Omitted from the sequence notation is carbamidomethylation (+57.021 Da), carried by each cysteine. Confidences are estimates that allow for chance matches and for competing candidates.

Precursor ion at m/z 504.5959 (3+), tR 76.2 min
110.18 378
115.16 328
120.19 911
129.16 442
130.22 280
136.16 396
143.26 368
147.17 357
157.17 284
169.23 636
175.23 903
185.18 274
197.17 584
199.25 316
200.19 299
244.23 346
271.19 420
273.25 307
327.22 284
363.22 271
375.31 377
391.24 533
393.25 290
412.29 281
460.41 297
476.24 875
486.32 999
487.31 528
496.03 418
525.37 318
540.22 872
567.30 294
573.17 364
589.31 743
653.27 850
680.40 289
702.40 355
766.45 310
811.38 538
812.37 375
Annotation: y1 at 175.23, y3 at 393.25, y4 at 540.22, y5 at 653.27, y5²⁺ at 327.22, y6 at 766.45, b2 at 143.26, b3 at 271.19, y1-H2O at 157.17, y3-H2O at 375.31, a2 at 115.16, immonium F at 120.19
Assignment: AAQLSGFALLM(ox)M(ox)AR, very high, 99%
PTMs: oxidation on M11 and oxidation on M12
Elemental formula: C65H110N18O19S2
Precursor error: +1.5 ppm
Backbone bonds with an ion: 7 of 13
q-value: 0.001
Observed mass: 1510.766 Da

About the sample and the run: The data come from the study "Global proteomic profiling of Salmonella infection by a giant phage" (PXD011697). Taxon: Salmonella phage SPN3US. Recorded for this sample: material: cells; medium: M9CA medium with glucose. The digest was prepared with trypsin. Spectra from Orbitrap Fusion Lumos. Fragment tolerance: 0.5 m/z.